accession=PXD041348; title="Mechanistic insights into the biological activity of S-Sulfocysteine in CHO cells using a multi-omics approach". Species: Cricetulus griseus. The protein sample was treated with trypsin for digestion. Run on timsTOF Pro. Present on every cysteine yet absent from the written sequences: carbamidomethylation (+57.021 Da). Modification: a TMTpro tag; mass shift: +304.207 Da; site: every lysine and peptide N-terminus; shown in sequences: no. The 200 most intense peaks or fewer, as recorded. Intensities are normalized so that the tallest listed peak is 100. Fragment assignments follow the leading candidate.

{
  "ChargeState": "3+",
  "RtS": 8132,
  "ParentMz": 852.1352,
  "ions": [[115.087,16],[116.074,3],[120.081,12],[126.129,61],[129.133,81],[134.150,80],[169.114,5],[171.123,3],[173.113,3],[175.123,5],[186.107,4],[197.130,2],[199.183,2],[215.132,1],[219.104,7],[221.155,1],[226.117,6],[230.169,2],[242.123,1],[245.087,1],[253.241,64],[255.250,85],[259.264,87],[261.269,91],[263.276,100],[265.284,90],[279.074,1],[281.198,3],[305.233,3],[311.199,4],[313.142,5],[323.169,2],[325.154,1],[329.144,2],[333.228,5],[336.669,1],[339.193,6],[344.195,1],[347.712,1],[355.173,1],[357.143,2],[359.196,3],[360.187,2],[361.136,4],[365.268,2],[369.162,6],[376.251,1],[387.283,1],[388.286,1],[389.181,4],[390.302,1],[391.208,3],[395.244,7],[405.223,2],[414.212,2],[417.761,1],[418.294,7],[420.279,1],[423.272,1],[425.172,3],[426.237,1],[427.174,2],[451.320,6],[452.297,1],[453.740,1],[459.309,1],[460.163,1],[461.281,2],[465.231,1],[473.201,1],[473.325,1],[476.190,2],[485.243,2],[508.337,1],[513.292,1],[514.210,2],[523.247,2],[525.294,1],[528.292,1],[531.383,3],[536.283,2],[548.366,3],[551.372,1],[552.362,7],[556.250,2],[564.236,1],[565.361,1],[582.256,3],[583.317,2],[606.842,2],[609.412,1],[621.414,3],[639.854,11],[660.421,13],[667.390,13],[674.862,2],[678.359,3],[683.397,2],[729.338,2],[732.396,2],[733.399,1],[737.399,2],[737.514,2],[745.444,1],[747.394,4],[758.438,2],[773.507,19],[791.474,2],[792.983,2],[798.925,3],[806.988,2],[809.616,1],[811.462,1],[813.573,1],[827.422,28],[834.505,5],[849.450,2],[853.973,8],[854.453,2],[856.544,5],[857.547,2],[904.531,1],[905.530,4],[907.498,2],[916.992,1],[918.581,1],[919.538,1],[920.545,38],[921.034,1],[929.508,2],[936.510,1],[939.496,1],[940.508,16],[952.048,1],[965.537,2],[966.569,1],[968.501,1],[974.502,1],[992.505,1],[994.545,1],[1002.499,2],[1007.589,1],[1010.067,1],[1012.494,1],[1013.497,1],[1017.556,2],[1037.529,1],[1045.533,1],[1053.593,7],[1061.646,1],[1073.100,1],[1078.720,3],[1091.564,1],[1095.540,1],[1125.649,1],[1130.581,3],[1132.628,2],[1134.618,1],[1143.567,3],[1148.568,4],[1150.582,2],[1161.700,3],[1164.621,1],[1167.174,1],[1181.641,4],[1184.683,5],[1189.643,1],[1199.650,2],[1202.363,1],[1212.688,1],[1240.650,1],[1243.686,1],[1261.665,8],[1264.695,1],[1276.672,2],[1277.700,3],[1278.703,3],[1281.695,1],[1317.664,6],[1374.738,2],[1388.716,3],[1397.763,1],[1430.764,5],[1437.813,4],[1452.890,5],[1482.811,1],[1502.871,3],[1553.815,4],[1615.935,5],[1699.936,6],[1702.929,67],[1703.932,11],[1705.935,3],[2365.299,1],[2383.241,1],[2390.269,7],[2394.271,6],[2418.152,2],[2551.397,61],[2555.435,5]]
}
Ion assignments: 451.320 = y1, 552.362 = y2, 667.390 = y3, 827.422 = y4, 414.212 = y4^2, 940.508 = y5, 1053.593 = y6, 1181.641 = y7, 639.854 = y8^2, 1012.494 = y15^2, 418.294 = b1, 531.383 = b2, 660.421 = b3, 773.507 = b4, 920.545 = b5, 1132.628 = b7, 1189.643 = b8, 1276.672 = b9, 1164.621 = y7-NH3, 1261.665 = y8-NH3, 674.862 = y9-NH3^2, 856.544 = b5-CH4SO, 1125.649 = b8-CH4SO, 390.302 = a1, 126.129 = reporter, 129.133 = reporter, 134.150 = reporter, 857.547 = b5-CH4SO isotope
Shortlist:
1. IIELM[+15.9949]PDGSPQIICDTK	near certain
Monoisotopic mass: 2553.3679 Da | Precursor mass error: +6.2 ppm | Share of listed intensity explained: 29% | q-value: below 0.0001 | Order not fixed by the main ion series: P6-D7